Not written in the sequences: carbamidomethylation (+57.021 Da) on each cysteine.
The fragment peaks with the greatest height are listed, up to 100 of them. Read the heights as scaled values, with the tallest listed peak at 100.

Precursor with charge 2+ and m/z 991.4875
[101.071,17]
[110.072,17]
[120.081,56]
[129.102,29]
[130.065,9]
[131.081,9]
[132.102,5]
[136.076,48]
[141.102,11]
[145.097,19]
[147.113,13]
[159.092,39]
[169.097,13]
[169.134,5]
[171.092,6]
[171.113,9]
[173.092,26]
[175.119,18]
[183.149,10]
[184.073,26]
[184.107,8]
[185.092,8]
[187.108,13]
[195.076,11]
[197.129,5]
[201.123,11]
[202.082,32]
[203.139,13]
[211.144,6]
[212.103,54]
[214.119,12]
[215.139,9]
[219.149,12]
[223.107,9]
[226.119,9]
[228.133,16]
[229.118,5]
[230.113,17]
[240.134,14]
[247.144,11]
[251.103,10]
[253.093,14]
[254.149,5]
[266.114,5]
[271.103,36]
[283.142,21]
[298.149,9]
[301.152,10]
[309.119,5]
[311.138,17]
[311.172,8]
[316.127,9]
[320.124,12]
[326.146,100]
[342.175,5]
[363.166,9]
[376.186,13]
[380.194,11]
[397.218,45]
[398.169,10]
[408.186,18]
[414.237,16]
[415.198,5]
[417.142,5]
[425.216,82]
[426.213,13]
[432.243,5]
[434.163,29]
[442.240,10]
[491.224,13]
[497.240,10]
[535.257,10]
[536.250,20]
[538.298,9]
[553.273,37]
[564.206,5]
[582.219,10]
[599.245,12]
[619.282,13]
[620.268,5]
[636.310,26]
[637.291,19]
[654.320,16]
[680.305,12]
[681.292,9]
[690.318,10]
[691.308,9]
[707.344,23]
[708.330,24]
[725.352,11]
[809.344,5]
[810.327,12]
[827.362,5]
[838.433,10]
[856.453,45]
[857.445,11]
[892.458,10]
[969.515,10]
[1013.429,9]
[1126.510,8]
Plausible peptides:
  NSSYFVEWIPNNVQTAL (0.99)
Elemental formula: C91H132N22O28; Precursor mass error: +1.2 ppm; Cleavages seen: 8 of 16; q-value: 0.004; From protein: Tubulin beta chain (tub-2, P05220); Location: 337-353; Measured neutral mass: 1980.960 Da; Specificity: one end was not made by the enzyme; Residues whose order the peaks leave open: N1-S2, S3-F5, V6-E7, P10-V13, Q14-T15
Matched peaks: imm Q 101.071, imm F 120.081, y1 132.102, imm Y 136.076, imm W 159.092, b2-H2O 184.073, b2 202.082, y2 203.139, b3-H2O 271.103, internal QTA-H2O 283.142, internal QTA 301.152, internal PNN 326.146, internal NVQ 342.175, internal FVE 376.186, internal SYF 398.169, y4-H2O 414.237, internal VEW 415.198, internal PNNV 425.216, y4 432.243, b4-H2O 434.163, internal SYFV 497.240, internal PNNVQ 553.273, b5-NH3 582.219, b5 599.245, internal PNNVQT 654.320, b6-H2O 680.305, b6-NH3 681.292, b7-H2O 809.344, b7-NH3 810.327, b7 827.362, y8-H2O 838.433, y8 856.453, b8 1013.429, b9 1126.510

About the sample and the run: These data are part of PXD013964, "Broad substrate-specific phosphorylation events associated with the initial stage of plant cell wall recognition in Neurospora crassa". Organism of origin: Neurospora crassa. Experimental condition: strain: FGSC 2489; genotype: wild type; medium: Vogel's salts, pre-grown on 2% sucrose; treatment: glucomannodextrins; dose: 2 mM; time: 2 minute. Digested with trypsin. The instrument was Q Exactive.